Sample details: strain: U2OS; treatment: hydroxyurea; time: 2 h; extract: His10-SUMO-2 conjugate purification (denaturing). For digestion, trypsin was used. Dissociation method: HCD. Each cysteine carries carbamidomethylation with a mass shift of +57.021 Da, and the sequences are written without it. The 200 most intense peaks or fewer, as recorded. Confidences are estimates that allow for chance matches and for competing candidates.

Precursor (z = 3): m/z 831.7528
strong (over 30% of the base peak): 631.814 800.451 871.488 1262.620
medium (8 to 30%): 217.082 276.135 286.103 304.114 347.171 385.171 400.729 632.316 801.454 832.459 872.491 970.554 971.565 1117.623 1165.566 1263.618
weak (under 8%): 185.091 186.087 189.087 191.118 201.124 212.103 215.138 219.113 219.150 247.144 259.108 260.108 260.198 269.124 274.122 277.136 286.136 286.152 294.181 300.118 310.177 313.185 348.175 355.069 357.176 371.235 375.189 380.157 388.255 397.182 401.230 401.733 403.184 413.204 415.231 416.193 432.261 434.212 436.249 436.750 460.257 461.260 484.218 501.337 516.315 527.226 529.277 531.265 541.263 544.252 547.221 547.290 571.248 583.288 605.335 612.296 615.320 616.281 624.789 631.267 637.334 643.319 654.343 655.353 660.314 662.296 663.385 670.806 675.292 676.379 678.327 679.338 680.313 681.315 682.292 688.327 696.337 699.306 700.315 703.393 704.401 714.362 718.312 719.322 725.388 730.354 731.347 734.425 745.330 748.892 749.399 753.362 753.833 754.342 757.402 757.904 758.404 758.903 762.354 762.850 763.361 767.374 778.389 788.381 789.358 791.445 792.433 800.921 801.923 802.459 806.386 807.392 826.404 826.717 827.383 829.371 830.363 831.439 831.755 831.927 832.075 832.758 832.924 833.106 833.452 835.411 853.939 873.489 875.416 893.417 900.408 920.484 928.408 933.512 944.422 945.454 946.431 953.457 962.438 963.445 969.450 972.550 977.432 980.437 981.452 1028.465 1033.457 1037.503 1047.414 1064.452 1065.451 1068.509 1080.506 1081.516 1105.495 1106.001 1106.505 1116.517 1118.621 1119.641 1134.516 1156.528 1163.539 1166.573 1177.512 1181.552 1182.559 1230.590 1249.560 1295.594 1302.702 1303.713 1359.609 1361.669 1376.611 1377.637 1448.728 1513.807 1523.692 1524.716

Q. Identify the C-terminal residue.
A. K, lysine.

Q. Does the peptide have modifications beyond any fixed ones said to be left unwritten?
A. Nope.

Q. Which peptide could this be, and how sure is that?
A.
- FQALSMQSSPNGQFVAPSDIQLK (prob. 0.99)

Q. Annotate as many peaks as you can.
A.
260.198 y2
388.255 y3
501.337 y4
703.393 y6
800.451 y7
400.729 y7 2+
871.488 y8
436.249 y8 2+
970.554 y9
1117.623 y10
1302.702 y12
1513.807 y14
757.402 y14 2+
800.921 y15 2+
276.135 b2
347.171 b3
460.257 b4
547.290 b5
678.327 b6
806.386 b7
893.417 b8
1376.611 b13
1523.692 b14
748.892 y14-NH3 2+
259.108 b2-NH3
529.277 b5-H2O
660.314 b6-H2O
788.381 b7-H2O
789.358 b7-NH3
875.416 b8-H2O
962.438 b9-H2O
1359.609 b13-NH3
432.261 a4
778.389 a7
831.755 prec 3+
269.124 internal-PNG
300.118 internal-PSD
313.185 internal-QAL
357.176 internal-DIQ
397.182 internal-PNGQ
413.204 internal-PSDI
415.231 internal-FVAP
541.263 internal-PSDIQ
544.252 internal-PNGQF
643.319 internal-PNGQFV
654.343 internal-PSDIQL
277.136 b2 iso1
348.175 b3 iso1
401.230 y7 2+ iso1
401.733 y7 2+ iso2
436.750 y8 2+ iso1
461.260 b4 iso1
704.401 y6 iso1
749.399 y14-NH3 2+ iso1
757.904 y14 2+ iso1
758.404 y14 2+ iso2
758.903 y14 2+ iso3
801.454 y7 iso1
802.459 y7 iso2
807.392 b7 iso1
872.491 y8 iso1
873.489 y8 iso2
963.445 b9-H2O iso1
971.565 y9 iso1
1118.621 y10 iso1
1303.713 y12 iso1